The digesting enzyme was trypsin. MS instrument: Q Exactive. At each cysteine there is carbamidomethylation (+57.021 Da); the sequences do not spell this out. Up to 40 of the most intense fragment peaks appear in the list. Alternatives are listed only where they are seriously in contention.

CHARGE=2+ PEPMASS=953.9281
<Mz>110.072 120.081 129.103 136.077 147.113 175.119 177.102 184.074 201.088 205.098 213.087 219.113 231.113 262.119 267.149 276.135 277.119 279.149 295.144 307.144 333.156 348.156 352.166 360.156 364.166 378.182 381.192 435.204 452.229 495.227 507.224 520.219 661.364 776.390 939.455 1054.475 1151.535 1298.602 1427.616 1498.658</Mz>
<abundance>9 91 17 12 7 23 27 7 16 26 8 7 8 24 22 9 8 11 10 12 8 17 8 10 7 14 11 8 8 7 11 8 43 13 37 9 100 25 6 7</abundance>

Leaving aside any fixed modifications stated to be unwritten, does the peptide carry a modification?
Negative.

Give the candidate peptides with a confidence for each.
GFGFAEFPDYDSAASAVR
Confidence in the match: 90%

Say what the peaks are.
y1 175.119
y7 661.364
y8 776.390
y9 939.455
y10 1054.475
y11 1151.535
y12 1298.602
b2 205.098
b3 262.119
a2 177.102
int. AE 201.088
int. PD 213.087
int. FA 219.113
int. GFA 276.135
int. EF 277.119
int. FAE 348.156
int. FGF 352.166
int. FPD 360.156
int. FAEF 495.227
imm(F) 120.081
imm(Y) 136.077